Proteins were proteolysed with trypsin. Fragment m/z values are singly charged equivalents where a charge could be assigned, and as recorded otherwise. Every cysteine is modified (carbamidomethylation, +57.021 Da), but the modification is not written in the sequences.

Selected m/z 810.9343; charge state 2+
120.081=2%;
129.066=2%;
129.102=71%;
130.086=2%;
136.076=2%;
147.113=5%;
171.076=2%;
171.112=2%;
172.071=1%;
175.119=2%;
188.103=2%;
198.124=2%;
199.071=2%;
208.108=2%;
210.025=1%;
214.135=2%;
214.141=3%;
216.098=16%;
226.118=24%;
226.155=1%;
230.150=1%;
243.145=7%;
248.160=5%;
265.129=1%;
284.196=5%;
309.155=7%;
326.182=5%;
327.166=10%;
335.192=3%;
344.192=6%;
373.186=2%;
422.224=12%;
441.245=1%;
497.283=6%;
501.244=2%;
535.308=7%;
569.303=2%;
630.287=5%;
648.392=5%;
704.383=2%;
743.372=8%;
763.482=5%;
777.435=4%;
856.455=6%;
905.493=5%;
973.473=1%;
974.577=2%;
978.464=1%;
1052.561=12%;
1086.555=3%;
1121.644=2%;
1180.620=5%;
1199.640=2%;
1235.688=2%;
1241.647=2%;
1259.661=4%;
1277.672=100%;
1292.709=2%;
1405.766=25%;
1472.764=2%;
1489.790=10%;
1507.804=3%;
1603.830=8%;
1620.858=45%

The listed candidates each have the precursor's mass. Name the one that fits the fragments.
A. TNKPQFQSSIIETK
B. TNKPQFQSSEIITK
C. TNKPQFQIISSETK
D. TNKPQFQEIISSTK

It is D, TNKPQFQEIISSTK.

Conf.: almost certain
Assignments: 147.113 -> y1; 248.160 -> y2; 335.192 -> y3; 422.224 -> y4; 535.308 -> y5; 648.392 -> y6; 777.435 -> y7; 905.493 -> y8; 1052.561 -> y9; 1180.620 -> y10; 1277.672 -> y11; 1405.766 -> y12; 216.098 -> b2; 344.192 -> b3; 441.245 -> b4; 569.303 -> b5; 973.473 -> b8; 1086.555 -> b9; 1199.640 -> b10; 129.102 -> y1-H2O; 130.086 -> y1-NH3; 230.150 -> y2-H2O; 1259.661 -> y11-H2O; 199.071 -> b2-NH3; 326.182 -> b3-H2O; 327.166 -> b3-NH3; 188.103 -> a2; 1620.858 -> precursor; 198.124 -> int. PQ-CO; 226.118 -> int. PQ; 226.155 -> int. KP; 243.145 -> int. NK; 373.186 -> int. PQF; 501.244 -> int. PQFQ; 630.287 -> int. PQFQE; 743.372 -> int. PQFQEI; 120.081 -> immonium F